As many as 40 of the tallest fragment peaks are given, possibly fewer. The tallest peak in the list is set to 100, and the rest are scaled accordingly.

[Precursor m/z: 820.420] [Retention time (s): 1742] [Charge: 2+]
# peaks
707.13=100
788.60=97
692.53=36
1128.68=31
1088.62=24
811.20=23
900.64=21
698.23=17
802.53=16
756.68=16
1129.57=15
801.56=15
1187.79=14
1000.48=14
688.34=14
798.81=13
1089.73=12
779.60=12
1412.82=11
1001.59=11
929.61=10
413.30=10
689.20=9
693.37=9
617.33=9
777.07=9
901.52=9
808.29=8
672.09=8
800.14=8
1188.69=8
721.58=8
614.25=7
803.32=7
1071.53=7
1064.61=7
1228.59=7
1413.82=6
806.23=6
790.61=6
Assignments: 413.30 (b4), 614.25 (y12(2+)), 617.33 (y5), 672.09 (y13(2+)), 688.34 (y6), 698.23 (b14(2+)), 721.58 (y14(2+)), 801.56 (y7), 929.61 (y8), 1000.48 (y9), 1001.59 (y9+i), 1071.53 (y10), 1128.68 (y11), 1129.57 (y11+i)
Putative peptide: PTVDVGAAQLAM[+15.9949]HSAR [almost certain]
PTMs: oxidation on M12; Chemical formula: C68H114N22O23S; Monoisotopic mass: 1638.8148 Da; Explained intensity: 26%; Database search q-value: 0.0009; Observed mass: 1638.825 Da; Peptide ends: one end was not made by the enzyme

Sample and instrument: Derived from Mycobacterium tuberculosis variant bovis BCG. The sample: strain: BCG; material: membrane vesicles; extract: SDS-PAGE in-gel tryptic digest. Proteins were cut into peptides with trypsin. Source instrument: LTQ Orbitrap Velos Pro. Low-resolution MS/MS; allow 0.5 m/z on fragment masses.